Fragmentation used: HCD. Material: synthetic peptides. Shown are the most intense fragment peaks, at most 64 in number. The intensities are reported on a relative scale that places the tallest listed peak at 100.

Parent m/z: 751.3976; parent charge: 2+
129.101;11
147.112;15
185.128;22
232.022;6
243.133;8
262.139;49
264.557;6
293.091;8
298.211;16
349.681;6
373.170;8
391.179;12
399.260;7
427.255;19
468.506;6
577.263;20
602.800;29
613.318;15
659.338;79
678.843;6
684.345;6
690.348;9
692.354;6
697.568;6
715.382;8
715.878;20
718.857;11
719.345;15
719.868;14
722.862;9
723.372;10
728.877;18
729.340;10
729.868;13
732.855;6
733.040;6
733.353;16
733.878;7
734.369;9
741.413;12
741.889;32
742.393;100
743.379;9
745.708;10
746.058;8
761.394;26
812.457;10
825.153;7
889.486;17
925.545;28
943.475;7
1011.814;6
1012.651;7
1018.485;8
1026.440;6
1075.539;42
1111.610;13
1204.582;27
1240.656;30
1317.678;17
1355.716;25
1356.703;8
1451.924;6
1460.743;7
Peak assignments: {"147.112": "y1", "262.139": "y2", "391.179": "y3", "577.263": "y4", "690.348": "y5", "761.394": "y6", "889.486": "y7", "1075.539": "y9", "1204.582": "y10", "602.800": "y10(2+)", "1317.678": "y11", "659.338": "y11(2+)", "715.878": "y12(2+)", "185.128": "b2", "298.211": "b3", "427.255": "b4", "613.318": "b6", "741.413": "b7", "812.457": "b8", "925.545": "b9", "1111.610": "b10", "1240.656": "b11", "129.101": "y1-18", "373.170": "y3-18", "743.379": "y6-18", "399.260": "a4", "742.393": "prec-18(2+)", "243.133": "int. LE"}
Assignment: ALLEGEKALWEDK
P(correct): 0.99
Error: -1.2 ppm; Intensity explained: 66%; Measured neutral mass: 1500.781 Da; Stretches of unproven order: G5-E6